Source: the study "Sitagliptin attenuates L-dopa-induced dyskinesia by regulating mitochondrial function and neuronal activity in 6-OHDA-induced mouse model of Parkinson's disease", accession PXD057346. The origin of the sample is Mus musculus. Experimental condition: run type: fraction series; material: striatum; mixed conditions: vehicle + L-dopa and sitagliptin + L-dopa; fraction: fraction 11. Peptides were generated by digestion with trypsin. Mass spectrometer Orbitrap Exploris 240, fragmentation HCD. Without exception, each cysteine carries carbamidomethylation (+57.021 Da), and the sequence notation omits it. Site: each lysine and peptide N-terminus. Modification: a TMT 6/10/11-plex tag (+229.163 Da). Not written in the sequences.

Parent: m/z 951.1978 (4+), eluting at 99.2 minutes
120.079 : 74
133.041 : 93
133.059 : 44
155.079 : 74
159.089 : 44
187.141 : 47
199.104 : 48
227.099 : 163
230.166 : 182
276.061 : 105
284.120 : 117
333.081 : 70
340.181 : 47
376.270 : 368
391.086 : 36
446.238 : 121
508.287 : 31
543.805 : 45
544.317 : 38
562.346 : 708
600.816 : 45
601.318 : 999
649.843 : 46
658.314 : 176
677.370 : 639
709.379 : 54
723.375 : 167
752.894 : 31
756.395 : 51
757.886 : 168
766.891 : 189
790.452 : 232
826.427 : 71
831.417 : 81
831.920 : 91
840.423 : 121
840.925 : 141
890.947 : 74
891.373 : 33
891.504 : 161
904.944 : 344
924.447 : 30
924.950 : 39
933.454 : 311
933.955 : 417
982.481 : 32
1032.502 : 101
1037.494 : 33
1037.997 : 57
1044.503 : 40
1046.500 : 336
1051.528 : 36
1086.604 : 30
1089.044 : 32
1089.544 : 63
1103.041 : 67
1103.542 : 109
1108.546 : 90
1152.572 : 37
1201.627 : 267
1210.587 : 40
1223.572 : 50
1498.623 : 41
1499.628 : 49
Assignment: SEPDKADPFSFEGPEIVDCDGCTIDWK, very high, 99%
PTMs: only the fixed ones
Chemical formula: C159[13C]12H256N35[15N]3O55S2
Calculated mass: 3800.8158 Da
Precursor error: -14.1 ppm
Intensity explained: 92%
Cleavages seen: 22 of 26
Observed mass: 3800.762 Da
Peak assignments: y_1 +K 376.270 | y_2 +W 562.346 | y_3 +D 677.370 | y_4 +I 790.452 | y_5 +T 891.504 | y_6 +C 1051.528 | y_7 +G 1108.546 | y_8 +D 1223.572 | y_10 +DC 1498.623 | b_2 +SE 446.238 | b_4 +PD 658.314 | b_5 2+ +K 508.287 | b_6 +A 1086.604 | b_6 2+ 543.805 | b_7 +D 1201.627 | b_7 2+ 601.318 | b_8 2+ +P 649.843 | b_9 2+ +F 723.375 | b_10 2+ +S 766.891 | b_11 2+ +F 840.423 | b_12 2+ +E 904.944 | b_13 2+ +G 933.454 | b_15 2+ +PE 1046.500 | b_16 2+ +I 1103.041 | b_17 2+ +V 1152.572 | b_10-H2O 2+ 757.886 | b_11-H2O 2+ 831.417 | b_13-H2O 2+ 924.447 | b_13-NH3 2+ 924.950 | b_15-H2O 2+ 1037.494 | b_15-NH3 2+ 1037.997 | internal-GP 155.079 | internal-EP-CO 199.104 | internal-EP 227.099 | internal-DC 276.061 | internal-ADP 284.120 | internal-CDG 333.081 | internal-PEI 340.181 | internal-DCD 391.086 | internal-DKA 544.317 | internal-PDKAD 756.395 | imm(F) 120.079 | imm(C(cam)) 133.041 | imm(W) 159.089 | tag ion 230.166 | b_11-H2O 2+ isotope 831.920 | b_11 2+ isotope 840.925 | b_13 2+ isotope 933.955 | b_16 2+ isotope 1103.542 | y_10 isotope 1499.628